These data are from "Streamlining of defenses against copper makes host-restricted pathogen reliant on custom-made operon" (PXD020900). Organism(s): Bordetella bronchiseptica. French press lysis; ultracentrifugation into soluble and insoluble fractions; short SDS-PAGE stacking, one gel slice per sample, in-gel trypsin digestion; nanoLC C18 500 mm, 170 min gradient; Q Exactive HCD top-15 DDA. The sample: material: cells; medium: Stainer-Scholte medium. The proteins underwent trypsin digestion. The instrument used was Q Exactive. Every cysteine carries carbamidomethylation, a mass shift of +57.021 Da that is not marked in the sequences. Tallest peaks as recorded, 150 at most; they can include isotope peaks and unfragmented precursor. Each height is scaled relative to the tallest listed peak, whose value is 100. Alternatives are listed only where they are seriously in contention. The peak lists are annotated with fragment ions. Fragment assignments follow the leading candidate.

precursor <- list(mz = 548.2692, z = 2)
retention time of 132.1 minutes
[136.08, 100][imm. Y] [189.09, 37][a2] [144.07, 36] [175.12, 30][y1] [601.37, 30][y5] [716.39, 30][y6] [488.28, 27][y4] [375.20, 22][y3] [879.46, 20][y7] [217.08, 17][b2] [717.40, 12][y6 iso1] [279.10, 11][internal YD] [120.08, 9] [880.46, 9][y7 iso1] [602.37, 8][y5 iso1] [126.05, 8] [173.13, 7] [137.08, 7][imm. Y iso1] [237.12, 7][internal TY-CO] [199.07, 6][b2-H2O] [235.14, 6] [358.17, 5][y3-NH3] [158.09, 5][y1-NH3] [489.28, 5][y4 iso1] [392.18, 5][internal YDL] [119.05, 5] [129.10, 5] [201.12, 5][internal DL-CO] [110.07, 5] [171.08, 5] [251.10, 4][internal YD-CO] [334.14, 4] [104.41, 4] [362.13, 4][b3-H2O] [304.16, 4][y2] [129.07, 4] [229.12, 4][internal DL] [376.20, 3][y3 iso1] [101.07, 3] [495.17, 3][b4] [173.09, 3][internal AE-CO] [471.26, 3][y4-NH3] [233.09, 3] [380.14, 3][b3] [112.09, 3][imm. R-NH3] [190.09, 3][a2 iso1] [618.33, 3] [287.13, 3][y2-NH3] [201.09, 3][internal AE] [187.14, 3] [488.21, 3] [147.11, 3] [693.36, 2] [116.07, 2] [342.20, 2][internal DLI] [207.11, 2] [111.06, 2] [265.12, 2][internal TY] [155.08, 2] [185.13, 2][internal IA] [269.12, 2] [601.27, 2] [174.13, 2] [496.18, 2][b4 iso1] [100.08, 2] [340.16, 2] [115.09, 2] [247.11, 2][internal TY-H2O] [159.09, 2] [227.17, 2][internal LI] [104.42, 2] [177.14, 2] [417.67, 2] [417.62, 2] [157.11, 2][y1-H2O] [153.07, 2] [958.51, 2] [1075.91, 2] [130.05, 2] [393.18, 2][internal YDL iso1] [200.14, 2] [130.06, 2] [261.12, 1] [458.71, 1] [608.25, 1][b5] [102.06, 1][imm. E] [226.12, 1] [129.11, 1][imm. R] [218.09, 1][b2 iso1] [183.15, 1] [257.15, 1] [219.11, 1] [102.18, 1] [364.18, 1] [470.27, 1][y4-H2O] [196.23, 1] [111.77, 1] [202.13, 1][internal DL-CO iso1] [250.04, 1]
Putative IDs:
  DTYDLIAER | near certain, 99%
Modified residues: none
Formula: C47H74N12O18
Calculated monoisotopic mass: 1094.5244 Da
Source protein: Metallo-beta-lactamase domain protein (L490_0647, A0ABR4RNL4)
Location: 101-109
Species: Bordetella bronchiseptica
Residues the ladder does not order: D1-T2